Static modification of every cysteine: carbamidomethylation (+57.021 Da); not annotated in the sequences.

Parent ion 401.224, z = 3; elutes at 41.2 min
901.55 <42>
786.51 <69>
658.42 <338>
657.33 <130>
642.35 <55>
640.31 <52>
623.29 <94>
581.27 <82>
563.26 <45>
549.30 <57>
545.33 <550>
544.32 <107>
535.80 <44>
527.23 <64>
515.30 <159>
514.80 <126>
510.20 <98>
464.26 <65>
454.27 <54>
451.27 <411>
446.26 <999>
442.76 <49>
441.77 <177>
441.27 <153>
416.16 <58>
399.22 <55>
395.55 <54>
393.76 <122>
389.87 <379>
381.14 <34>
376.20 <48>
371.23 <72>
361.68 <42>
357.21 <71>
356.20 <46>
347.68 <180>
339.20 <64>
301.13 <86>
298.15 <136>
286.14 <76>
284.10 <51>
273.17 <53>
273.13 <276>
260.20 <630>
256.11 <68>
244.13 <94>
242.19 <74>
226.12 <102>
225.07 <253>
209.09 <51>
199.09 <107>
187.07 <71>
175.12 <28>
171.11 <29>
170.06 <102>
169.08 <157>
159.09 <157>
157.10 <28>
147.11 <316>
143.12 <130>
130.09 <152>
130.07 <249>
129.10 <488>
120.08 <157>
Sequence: NWDKLVGEIK, probability 99%
Modified residues: none; Explained intensity: 62%; Backbone bonds with an ion: 8 of 9; Source protein: Protein SGT1 homolog (SUGT1, Q9Y2Z0); Protein positions: 286-295; Organism: Homo sapiens; Precursor neutral mass: 1200.650 Da; Order not fixed by the main ion series: G7-E8
Matched peaks: 129.10 [y1-H2O]; 130.09 [y1-NH3]; 147.11 [y1]; 157.10 [internal VG]; 159.09 [imm(W)]; 187.07 [internal GE]; 242.19 [y2-H2O]; 244.13 [internal DK]; 260.20 [y2]; 273.13 [a2]; 273.17 [y5²⁺]; 284.10 [b2-NH3]; 286.14 [internal VGE]; 301.13 [b2]; 357.21 [internal DKL]; 371.23 [y3-H2O]; 393.76 [y7²⁺]; 395.55 [precursor-NH3³⁺]; 399.22 [internal LVGE]; 416.16 [b3]; 442.76 [y8-NH3²⁺]; 446.26 [y4]; 451.27 [y8²⁺]; 527.23 [b4-NH3]; 535.80 [y9-NH3²⁺]; 544.32 [y9²⁺]; 545.33 [y5]; 640.31 [b5-NH3]; 657.33 [b5]; 658.42 [y6]; 786.51 [y7]; 901.55 [y8]

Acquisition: The sample was prepared from Homo sapiens. Peptides were generated by digestion with trypsin. Which fragmentation method? HCD.